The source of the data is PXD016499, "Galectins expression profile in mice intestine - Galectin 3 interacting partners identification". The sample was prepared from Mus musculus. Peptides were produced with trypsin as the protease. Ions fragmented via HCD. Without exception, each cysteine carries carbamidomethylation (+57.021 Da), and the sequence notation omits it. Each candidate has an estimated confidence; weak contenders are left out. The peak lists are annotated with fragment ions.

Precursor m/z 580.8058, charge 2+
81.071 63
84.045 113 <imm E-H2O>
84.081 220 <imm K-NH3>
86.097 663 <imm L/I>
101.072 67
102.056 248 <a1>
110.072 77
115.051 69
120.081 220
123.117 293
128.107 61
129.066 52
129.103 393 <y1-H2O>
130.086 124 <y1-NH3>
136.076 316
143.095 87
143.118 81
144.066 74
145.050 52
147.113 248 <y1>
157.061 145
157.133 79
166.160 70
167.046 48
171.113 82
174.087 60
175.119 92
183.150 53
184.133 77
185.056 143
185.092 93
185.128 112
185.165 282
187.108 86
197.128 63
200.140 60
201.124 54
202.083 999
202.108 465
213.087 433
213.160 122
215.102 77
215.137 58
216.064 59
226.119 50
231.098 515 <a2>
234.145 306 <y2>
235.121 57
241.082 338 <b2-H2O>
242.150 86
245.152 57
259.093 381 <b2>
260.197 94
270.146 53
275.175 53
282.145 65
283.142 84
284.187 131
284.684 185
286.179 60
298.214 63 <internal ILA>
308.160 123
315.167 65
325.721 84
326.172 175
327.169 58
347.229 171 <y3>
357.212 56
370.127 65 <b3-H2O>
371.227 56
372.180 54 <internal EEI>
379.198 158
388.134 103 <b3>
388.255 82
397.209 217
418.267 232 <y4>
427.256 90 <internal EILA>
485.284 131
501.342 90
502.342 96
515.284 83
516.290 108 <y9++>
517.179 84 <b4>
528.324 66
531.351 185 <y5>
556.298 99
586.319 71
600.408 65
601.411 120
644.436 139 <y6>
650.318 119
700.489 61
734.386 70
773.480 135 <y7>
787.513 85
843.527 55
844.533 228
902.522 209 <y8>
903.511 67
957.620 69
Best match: (ac)-SEEEILAISK (prob. 80%); alternatively another sequence or form (prob. 20%)
Measured neutral mass: 1159.597 Da